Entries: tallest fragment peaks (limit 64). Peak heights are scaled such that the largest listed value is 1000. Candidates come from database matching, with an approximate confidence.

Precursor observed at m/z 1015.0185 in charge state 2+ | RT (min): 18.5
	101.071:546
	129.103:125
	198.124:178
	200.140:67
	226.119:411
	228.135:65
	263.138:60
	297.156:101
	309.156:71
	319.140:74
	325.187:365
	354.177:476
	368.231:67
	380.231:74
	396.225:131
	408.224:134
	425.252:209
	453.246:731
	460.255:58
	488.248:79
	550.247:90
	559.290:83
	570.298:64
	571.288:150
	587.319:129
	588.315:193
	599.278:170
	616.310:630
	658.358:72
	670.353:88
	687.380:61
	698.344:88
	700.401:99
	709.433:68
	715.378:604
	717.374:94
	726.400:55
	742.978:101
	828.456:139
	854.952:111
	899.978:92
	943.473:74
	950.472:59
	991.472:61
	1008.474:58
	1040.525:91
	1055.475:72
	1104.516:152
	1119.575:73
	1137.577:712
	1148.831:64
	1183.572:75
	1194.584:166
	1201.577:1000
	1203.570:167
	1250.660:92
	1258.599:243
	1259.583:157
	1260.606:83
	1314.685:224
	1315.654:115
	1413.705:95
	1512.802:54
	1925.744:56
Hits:
1. (cam)-APQVYVLPPPEEEM(ox)TKK	0.30
Observed mass: 2028.022 Da
Peaks accounted for: a1+ at 101.071, y1-H2O+ at 129.103, a2+ at 198.124, int. QV-CO at 200.140, b2+ at 226.119, int. QV at 228.135, int. VY at 263.138, int. PQV at 325.187, b3+ at 354.177, a4+ at 425.252, b4+ at 453.246, int. PQVY at 488.248, int. PPPEE at 550.247, int. PQVYV at 587.319, a5+ at 588.315, b5-NH3+ at 599.278, b5+ at 616.310, a6+ at 687.380, int. PQVYVL at 700.401, b6+ at 715.378, y6-CH4SO+ at 717.374, b7+ at 828.456, y8-CH4SO+ at 943.473, y9-CH4SO+ at 1040.525, y9+ at 1104.516, y10-CH4SO+ at 1137.577, y10-H2O+ at 1183.572, y10+ at 1201.577, y11-CH4SO+ at 1250.660, y13-CH4SO+ at 1512.802

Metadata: Proteolysis was carried out with trypsin. Instrument: Q Exactive HF, HCD.